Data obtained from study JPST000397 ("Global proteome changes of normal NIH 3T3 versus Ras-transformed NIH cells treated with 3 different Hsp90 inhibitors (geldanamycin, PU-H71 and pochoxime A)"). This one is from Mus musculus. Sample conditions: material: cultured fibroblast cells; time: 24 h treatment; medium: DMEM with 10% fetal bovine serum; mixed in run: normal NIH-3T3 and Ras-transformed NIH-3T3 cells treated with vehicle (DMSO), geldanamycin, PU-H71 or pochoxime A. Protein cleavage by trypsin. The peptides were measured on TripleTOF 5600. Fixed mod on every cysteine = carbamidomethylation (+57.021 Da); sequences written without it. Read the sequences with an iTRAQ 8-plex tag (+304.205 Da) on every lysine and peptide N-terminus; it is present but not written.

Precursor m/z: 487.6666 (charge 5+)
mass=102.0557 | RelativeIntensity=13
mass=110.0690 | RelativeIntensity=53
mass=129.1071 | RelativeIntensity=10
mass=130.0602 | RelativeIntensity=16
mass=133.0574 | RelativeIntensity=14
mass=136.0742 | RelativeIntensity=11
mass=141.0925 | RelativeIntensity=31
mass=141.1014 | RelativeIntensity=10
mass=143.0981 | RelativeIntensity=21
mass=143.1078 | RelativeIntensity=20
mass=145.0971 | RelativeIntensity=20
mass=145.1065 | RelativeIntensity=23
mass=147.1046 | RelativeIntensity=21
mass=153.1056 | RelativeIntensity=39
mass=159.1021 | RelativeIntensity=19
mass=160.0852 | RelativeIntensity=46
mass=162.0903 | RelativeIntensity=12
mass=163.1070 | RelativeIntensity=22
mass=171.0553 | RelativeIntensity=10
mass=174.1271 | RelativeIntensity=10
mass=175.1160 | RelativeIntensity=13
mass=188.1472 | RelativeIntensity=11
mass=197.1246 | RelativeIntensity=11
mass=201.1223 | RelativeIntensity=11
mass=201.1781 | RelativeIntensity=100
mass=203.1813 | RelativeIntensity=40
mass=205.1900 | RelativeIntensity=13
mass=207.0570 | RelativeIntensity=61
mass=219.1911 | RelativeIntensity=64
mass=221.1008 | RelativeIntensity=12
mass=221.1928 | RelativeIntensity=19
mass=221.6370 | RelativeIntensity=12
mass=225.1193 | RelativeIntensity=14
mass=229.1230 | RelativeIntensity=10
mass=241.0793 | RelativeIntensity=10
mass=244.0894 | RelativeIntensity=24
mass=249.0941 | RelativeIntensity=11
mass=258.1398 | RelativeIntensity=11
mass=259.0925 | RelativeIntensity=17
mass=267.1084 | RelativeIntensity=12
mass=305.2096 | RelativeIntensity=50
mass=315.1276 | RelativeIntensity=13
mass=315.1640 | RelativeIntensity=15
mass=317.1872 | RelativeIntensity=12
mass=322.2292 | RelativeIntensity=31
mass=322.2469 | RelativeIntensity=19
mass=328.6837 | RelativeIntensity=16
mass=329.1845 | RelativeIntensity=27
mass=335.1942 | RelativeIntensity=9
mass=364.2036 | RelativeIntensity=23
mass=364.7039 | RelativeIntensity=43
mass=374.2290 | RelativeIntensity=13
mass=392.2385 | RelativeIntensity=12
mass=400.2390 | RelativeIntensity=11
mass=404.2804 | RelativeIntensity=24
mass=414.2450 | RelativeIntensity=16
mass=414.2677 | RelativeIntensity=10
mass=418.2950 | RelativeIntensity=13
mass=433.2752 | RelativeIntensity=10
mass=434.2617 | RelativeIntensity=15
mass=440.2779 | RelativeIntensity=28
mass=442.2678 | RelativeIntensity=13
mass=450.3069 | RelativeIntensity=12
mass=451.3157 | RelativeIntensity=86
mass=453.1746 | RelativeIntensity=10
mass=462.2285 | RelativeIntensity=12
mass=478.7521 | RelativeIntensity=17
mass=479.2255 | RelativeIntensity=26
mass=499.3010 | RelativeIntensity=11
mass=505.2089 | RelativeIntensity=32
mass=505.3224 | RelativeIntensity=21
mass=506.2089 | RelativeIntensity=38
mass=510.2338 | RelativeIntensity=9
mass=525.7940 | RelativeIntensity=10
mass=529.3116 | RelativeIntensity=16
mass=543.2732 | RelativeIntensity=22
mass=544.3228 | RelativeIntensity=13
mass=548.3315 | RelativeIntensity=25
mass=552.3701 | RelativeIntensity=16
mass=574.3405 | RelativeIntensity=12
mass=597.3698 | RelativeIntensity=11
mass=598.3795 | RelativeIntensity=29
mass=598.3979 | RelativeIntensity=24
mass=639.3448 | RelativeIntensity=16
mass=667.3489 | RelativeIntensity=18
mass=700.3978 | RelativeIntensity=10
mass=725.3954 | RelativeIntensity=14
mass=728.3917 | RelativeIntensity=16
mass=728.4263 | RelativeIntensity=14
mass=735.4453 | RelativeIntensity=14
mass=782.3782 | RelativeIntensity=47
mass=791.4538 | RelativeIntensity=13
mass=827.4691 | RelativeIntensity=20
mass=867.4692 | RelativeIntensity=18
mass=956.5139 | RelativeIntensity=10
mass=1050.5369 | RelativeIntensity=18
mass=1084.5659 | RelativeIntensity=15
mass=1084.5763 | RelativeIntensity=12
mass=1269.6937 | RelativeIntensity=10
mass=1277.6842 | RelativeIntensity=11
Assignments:
451.3157,y1+
552.3701,y2+
442.2678,b1+
221.6370,b1++
529.3116,b2+
329.1845,b3++
728.3917,b4+
364.7039,b4++
827.4691,b5+
414.2450,b5++
956.5139,b6+
478.7521,b6++
543.2732,b7++
1269.6937,b9+
791.4538,y4-H2O+
639.3448,b3-H2O+
102.0557,immonium E
110.0690,immonium H
Peptide matches: {"HSQAVEELADQLEQTK": "99%"}
PTMs: only the fixed ones | Molecular formula: C90[13C]14H172N28[15N]2O36 | Error: +0.2 ppm | Explained intensity: 20% | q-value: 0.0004 | Taxon: Mus musculus